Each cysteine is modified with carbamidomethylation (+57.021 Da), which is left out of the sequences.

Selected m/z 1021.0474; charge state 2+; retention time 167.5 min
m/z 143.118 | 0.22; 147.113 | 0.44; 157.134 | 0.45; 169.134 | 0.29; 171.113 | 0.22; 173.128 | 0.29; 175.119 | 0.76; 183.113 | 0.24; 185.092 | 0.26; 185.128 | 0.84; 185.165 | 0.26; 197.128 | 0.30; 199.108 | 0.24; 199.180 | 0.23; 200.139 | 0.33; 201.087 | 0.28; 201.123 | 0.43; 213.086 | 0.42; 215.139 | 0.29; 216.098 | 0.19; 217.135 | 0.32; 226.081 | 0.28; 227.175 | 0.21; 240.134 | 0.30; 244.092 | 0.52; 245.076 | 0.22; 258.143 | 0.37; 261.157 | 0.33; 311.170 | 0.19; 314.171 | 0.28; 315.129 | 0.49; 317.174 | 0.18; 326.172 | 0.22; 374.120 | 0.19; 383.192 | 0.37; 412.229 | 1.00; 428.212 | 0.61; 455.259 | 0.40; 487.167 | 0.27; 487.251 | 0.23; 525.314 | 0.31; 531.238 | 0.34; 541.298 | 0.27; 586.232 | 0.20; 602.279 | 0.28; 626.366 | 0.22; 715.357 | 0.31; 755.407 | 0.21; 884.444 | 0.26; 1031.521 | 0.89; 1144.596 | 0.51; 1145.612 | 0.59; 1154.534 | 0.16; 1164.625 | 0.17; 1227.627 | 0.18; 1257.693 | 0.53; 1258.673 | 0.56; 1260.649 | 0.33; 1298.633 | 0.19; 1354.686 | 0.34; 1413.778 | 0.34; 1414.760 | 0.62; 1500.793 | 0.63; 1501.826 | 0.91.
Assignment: LAENISGVILFEETLHQK
Reliability: 0.99
Alternatives: nothing close
Modifications: none
Elemental formula: C92H149N23O29
Calculated monoisotopic mass: 2040.0892 Da
Explained intensity: 37%
Bond coverage: 14 of 17
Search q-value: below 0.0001
Protein: Fructose-bisphosphate aldolase (P53442)
Residues: 70-87
Protein's organism: Schistosoma mansoni
Observed mass: 2040.080 Da
Order not shown by the fragments: L1-A2, G7-V8, H16-Q17
Peak labels: 147.113 y1 | 157.134 a2 | 185.128 b2 | 258.143 y2-NH3 | 314.171 b3 | 315.129 internal AEN | 412.229 y3 | 428.212 b4 | 525.314 y4 | 541.298 b5 | 626.366 y5 | 755.407 y6 | 884.444 y7 | 1031.521 y8 | 1144.596 y9 | 1257.693 y10 | 1413.778 y12 | 1500.793 y13

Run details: Sample organism: Schistosoma mansoni. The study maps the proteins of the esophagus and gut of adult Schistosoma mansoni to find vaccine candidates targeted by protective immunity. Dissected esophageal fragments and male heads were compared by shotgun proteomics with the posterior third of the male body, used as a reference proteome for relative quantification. The sample: material: male posterior third (back end); time: adult, 45 days after mouse infection; sex: male. Peptides were generated by digestion with trypsin.